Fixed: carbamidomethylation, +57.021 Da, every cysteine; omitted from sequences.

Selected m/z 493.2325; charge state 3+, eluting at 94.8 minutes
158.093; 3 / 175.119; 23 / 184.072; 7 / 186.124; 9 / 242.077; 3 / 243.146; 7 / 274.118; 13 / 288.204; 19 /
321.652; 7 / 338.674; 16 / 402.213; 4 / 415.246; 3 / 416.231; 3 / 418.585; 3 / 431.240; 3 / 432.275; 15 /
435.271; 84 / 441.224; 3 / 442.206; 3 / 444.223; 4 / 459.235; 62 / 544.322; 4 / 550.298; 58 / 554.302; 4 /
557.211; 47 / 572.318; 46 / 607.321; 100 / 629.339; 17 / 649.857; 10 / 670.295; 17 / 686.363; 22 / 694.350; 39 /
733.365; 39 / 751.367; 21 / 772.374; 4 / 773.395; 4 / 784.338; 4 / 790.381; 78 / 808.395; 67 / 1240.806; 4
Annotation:
y(1) +R	175.119
y(2) +L	288.204
y(3) +F	435.271
y(4) +D	550.298
y(5) +G	607.321
y(6) +S	694.350
y(7) +G	751.367
y(8) +G	808.395
b(2) +KG	186.124
b(5) +S(+79.97)FG	557.211
b(6) +L	670.295
b(8) +GG	784.338
y(1)-NH3	158.093
y(6)-H2O^2+	338.674
y(7)-H2O	733.365
y(8)-H2O	790.381
b(4)-H3PO4	402.213
b(5)-H3PO4	459.235
b(6)-H3PO4	572.318
b(7)-H3PO4	629.339
b(8)-H3PO4	686.363
b(9)-H3PO4	773.395
Interpretation: KGS(+79.97)FGLGGSGDFLR [very strong]
Modified residues: phosphorylation on S3
Calculated mass: 1476.6762 Da
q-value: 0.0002

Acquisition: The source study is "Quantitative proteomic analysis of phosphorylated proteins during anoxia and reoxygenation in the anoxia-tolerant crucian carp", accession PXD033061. The sample derives from Carassius carassius. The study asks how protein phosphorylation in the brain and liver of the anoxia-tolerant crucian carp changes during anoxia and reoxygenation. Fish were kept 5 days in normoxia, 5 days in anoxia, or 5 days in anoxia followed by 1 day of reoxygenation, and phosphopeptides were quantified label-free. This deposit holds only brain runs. The sample: material: brain; extract: phosphopeptides (TiO2 enrichment). Protease used: trypsin. Data were collected on Q Exactive.